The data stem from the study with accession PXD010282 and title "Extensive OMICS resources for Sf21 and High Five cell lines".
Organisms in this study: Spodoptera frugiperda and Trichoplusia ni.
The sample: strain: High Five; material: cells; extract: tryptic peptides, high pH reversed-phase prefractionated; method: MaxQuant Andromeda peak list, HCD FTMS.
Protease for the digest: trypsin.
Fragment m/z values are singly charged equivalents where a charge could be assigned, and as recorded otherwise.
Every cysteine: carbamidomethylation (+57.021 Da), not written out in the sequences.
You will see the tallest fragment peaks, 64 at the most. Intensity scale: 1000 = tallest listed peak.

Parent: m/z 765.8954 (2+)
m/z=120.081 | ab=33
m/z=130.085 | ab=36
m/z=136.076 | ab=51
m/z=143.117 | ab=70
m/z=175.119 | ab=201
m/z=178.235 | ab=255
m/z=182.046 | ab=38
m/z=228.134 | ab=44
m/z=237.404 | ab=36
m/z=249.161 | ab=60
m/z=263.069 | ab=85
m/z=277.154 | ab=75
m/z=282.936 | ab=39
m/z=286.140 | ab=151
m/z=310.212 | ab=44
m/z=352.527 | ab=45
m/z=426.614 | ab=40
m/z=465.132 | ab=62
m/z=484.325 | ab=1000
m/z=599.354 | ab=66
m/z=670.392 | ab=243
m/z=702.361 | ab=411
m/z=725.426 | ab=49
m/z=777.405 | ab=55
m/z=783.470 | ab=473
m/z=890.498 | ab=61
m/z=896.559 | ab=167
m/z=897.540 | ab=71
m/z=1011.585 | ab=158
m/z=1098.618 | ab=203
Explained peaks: y1+ 175.119, y4+ 484.325, y5+ 599.354, y6+ 670.392, y7+ 783.470, y8+ 896.559, y9+ 1011.585, y10+ 1098.618, b3+ 286.140, a2+ 143.117, int(DM[Oxidation]) 263.069, int(PVL) 310.212, int(DM[Oxidation]SD) 465.132
Candidates:
  GLDM[Oxidation]SDLLADPVLR, 99%
PTMs: oxidation on M4; Molecular formula: C65H111N17O23S; Calculated monoisotopic mass: 1529.7759 Da; Share of listed intensity explained: 68%; Cleavages seen: 9 of 13; Source protein: Acyl-CoA Delta(11) desaturase-like (LOC113497645, A0A7E5VXI9); Protein positions: 169-182; Protein's organism: Trichoplusia ni; Precursor neutral mass: 1529.776 Da